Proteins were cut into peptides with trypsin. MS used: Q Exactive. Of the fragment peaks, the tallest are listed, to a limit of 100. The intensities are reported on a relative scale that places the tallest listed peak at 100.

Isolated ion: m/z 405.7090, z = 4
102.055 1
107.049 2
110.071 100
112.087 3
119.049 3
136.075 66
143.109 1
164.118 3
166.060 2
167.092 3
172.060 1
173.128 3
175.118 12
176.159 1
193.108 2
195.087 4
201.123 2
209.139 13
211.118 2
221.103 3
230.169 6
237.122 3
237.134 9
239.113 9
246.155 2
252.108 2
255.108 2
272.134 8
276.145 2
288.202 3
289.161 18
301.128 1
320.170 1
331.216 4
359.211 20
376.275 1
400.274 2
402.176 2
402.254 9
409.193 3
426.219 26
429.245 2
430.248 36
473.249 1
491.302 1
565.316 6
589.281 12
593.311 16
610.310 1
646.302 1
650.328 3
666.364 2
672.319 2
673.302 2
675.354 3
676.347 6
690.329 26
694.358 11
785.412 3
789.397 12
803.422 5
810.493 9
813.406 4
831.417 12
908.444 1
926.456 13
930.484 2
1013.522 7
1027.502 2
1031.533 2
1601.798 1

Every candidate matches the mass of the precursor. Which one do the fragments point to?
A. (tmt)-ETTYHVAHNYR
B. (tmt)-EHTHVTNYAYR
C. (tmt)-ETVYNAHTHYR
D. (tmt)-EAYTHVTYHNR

D = (tmt)-EAYTHVTYHNR. Counting the matched b and y ions gives 4 for A, 2 for B, 2 for C and 15 for D.

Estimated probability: 99%
Peaks accounted for: 102.06 [imm E], 110.07 [imm H], 112.09 [imm R-17], 136.08 [imm Y], 173.13 [internal VT-28], 175.12 [y1], 201.12 [internal VT], 209.14 [internal HV-28], 211.12 [internal TH-28], 221.10 [internal TH-18], 230.17 [cleaved tag], 237.13 [internal HV], 239.11 [internal TH], 252.11 [internal HN], 272.13 [y2-17], 289.16 [y2], 301.13 [internal YH], 331.22 [a1], 359.21 [b1], 402.18 [internal YTH], 402.25 [a2], 409.19 [y3-17], 426.22 [y3], 430.25 [b2], 565.32 [a3], 589.28 [y4], 593.31 [b3], 666.36 [a4], 672.32 [y5-18], 673.30 [y5-17], 676.35 [b4-18], 690.33 [y5], 694.36 [b4], 789.40 [y6], 803.42 [a5], 813.41 [b5-18], 831.42 [b5], 908.44 [y7-18], 926.46 [y7], 930.48 [b6], 1013.52 [b7-18], 1027.50 [y8], 1031.53 [b7]